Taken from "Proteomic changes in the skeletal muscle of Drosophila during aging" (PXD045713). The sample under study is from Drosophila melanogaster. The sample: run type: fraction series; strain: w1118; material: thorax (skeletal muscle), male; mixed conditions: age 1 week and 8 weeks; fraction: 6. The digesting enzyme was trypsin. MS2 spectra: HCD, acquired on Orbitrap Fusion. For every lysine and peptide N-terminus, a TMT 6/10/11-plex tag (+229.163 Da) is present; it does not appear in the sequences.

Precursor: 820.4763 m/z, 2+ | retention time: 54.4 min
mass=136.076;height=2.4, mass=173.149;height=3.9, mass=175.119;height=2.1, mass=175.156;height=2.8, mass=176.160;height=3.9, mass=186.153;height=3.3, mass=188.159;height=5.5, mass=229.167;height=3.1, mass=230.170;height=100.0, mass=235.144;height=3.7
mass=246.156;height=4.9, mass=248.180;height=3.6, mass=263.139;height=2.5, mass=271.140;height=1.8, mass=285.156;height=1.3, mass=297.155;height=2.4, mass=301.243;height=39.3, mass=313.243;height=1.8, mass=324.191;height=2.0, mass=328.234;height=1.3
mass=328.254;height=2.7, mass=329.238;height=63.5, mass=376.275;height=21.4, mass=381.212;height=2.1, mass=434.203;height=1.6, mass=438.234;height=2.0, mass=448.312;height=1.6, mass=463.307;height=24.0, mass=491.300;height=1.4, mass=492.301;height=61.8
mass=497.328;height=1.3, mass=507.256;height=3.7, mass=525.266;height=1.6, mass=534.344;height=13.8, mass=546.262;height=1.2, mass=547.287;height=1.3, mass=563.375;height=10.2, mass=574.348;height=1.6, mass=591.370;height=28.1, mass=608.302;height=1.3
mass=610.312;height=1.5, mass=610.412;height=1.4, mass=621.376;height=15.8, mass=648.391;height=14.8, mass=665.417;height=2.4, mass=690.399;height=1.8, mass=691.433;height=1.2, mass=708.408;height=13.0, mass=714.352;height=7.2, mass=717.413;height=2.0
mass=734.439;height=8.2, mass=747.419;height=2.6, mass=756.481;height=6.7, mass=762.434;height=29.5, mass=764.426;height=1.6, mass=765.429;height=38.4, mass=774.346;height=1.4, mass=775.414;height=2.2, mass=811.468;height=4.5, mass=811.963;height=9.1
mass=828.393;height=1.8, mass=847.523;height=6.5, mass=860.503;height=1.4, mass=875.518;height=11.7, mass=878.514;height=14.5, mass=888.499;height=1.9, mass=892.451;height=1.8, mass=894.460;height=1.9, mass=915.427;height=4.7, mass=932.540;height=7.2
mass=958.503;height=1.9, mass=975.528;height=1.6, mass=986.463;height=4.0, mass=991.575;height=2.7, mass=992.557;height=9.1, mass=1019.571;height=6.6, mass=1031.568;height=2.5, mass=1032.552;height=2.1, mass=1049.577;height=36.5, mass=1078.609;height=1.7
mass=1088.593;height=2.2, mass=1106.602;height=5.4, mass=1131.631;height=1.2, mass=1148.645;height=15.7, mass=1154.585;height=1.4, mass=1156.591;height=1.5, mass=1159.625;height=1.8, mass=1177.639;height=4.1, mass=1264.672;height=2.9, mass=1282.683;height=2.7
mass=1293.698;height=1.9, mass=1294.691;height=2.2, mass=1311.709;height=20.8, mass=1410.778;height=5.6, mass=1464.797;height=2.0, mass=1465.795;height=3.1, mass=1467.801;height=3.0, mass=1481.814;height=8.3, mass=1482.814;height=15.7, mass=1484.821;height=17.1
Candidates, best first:
1) VYVGNLGSSASK | 0.99
Modified residues: only the fixed ones; Calculated monoisotopic mass: 1638.9347 Da; Bond coverage: 11 of 11; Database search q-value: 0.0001; Precursor neutral mass: 1638.938 Da
Peak annotations:
immonium Y 136.076
tag ion 230.170
int(YV-28) 235.144
int(YV) 263.139
int(VGN) 271.140
int(GNL) 285.156
a1 301.243
b1 329.238
y1 376.275
int(YVGN) 434.203
y2 463.307
b2 492.301
y3 534.344
a3 563.375
b3 591.370
y4 621.376
b4 648.391
y5-18 690.399
y5 708.408
a5 734.439
y6-18 747.419
b5 762.434
y6 765.429
parent-18(2+) 811.468
parent-17(2+) 811.963
a6 847.523
y7-18 860.503
b6 875.518
y7 878.514
b7 932.540
y8-17 975.528
a8 991.575
y8 992.557
b8 1019.571
y9-18 1031.568
y9-17 1032.552
y9 1049.577
a9 1078.609
b9-18 1088.593
b9 1106.602
y10 1148.645
b10-18 1159.625
b10 1177.639
b11 1264.672
y11-18 1293.698
y11-17 1294.691
y11 1311.709